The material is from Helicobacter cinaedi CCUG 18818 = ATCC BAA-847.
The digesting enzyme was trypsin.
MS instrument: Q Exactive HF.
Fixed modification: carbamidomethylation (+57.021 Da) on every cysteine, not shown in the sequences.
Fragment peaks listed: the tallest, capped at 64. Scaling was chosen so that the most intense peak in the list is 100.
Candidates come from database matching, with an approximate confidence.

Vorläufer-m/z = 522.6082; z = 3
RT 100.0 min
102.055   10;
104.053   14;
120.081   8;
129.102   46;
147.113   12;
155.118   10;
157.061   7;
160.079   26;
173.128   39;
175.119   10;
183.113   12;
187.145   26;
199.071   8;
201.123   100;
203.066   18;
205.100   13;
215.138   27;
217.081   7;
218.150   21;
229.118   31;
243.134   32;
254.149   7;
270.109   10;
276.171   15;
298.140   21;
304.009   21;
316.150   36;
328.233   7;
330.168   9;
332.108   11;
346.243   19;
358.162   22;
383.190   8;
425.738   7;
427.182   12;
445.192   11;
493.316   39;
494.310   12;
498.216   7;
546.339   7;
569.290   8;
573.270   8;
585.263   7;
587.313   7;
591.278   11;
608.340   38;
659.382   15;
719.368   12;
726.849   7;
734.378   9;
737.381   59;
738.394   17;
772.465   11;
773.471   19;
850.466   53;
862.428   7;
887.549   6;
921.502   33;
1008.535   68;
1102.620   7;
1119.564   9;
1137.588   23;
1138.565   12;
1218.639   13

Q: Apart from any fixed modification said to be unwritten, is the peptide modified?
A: No, none to report.

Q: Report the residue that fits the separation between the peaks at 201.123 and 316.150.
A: The difference is 115.027, which corresponds to aspartate (D), residue mass 115.027.

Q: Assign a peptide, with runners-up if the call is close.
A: LSDLESALEDFKAK, confident

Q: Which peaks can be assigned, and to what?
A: 102.055 imm(E), 120.081 imm(F), 129.102 y1-18, 147.113 y1, 173.128 a2, 183.113 b2-18, 199.071 int ES-18, 201.123 b2, 203.066 int SD, 215.138 int LE-28, 217.081 int ES, 218.150 y2, 229.118 int DL, 243.134 int LE, 276.171 int FK, 298.140 b3-18, 316.150 b3, 328.233 y3-18, 330.168 int LES, 346.243 y3, 358.162 int DLE, 425.738 y7(2+), 445.192 int SDLE, 493.316 y4, 569.290 y10(2+), 608.340 y5, 719.368 y6-18, 737.381 y6, 850.466 y7, 921.502 y8, 1008.535 y9, 1119.564 y10-18

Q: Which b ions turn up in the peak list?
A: b2 and b3.